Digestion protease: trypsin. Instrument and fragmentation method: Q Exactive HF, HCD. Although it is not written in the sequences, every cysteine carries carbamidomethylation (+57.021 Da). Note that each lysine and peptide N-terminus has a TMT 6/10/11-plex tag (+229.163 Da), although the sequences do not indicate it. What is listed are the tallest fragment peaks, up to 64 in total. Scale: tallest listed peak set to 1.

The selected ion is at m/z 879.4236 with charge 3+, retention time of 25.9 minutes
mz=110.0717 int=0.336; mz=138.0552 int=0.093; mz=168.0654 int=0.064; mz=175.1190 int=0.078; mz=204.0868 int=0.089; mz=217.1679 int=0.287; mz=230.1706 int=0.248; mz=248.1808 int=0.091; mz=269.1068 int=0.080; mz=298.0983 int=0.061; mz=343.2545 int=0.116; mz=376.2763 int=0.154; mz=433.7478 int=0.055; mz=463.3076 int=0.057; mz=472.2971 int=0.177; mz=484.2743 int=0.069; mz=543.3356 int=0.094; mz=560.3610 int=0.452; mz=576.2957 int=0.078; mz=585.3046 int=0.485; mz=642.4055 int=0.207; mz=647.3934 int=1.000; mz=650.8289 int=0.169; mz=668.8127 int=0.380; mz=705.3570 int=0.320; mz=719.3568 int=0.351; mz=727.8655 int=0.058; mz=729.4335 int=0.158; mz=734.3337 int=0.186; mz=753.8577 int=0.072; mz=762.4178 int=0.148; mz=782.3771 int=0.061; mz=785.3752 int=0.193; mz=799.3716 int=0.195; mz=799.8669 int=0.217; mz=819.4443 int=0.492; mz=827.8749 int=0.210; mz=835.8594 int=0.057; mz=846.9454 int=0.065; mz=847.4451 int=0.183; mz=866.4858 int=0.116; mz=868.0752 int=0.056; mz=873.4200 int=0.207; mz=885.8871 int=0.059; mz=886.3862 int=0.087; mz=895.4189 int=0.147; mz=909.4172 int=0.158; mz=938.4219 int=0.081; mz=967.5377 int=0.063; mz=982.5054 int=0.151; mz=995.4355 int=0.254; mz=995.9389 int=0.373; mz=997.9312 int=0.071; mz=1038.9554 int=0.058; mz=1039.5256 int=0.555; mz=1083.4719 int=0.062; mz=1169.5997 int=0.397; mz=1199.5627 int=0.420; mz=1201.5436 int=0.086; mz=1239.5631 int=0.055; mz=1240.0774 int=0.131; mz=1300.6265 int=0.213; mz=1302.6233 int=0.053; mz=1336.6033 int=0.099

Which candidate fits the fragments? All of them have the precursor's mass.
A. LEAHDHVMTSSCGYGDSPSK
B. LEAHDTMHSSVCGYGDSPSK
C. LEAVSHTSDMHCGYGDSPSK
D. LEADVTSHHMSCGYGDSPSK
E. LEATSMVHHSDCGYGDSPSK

C, LEAVSHTSDMHCGYGDSPSK. In terms of matched b and y ions, the counts are 18 for A, 18 for B, 33 for C, 18 for D and 18 for E.

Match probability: 99%
Ion assignments: 647.3934 (y4), 1039.5256 (y8), 819.4443 (y6), 585.3046 (b9^2+), 560.3610 (y3), 1199.5627 (y9), 1169.5997 (b9), 668.8127 (y10^2+), 995.9389 (b16^2+ isotope), 719.3568 (b11^2+), 110.0717 (immonium H), 995.4355 (b16^2+), 230.1706 (whole tag), 799.8669 (b12^2+ isotope), 1300.6265 (b10), 827.8749 (b13^2+), 642.4055 (b4), 873.4200 (p-H2O^3+), 799.3716 (b12^2+), 734.3337 (y11^2+), 472.2971 (b2), 650.8289 (b10^2+), 729.4335 (b5), 909.4172 (b14^2+), 376.2763 (y1), 982.5054 (y7), 762.4178 (y5), 343.2545 (b1), 866.4858 (b6), 1336.6033 (y10), 543.3356 (b3), 886.3862 (y14^2+ isotope), 269.1068 (internal-MH), 576.2957 (b9-H2O^2+), 997.9312 (y16^2+), 484.2743 (b7^2+), 967.5377 (b7), 298.0983 (internal-HC), 885.8871 (y14^2+), 1038.9554 (b17^2+), 463.3076 (y2), 433.7478 (b6^2+)